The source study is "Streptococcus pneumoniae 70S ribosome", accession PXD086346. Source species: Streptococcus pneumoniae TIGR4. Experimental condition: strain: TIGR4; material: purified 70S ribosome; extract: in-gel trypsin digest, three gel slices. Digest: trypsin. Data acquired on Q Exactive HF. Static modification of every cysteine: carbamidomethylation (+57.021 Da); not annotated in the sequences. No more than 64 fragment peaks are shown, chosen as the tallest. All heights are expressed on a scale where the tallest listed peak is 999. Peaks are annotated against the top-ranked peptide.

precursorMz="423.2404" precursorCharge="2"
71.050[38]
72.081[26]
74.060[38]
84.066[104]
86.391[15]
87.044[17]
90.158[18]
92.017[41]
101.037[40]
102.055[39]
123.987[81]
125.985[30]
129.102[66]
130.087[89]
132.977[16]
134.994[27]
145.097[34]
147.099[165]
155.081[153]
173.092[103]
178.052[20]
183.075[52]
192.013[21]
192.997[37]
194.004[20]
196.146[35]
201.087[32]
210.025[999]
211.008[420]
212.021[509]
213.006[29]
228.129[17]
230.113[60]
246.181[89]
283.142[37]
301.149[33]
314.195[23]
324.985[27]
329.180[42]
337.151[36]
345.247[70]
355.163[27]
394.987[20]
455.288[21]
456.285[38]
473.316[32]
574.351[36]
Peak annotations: y2 +VK at 246.18, y3 +V at 345.25, y4 +Q at 473.32, y5 +T at 574.35, b2 +EA at 201.09, y1-H2O at 129.10, y1-NH3 at 130.09, y4-NH3 at 456.29, y6-H2O++ at 314.20, b2-H2O at 183.08, b4-H2O at 355.16, a1 at 102.06, a2 at 173.09, immonium V at 72.08, immonium T at 74.06
Possible identities: {"EAATQVVK": 0.99}
PTMs: none; Formula: C36H64N10O13; Calculated monoisotopic mass: 844.4654 Da; Precursor mass error: +1.0 ppm; Matched intensity: 19%; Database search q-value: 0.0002; From protein: Polyribonucleotide nucleotidyltransferase (pnp, Q97S28); Residues: 265-272; Species: Streptococcus pneumoniae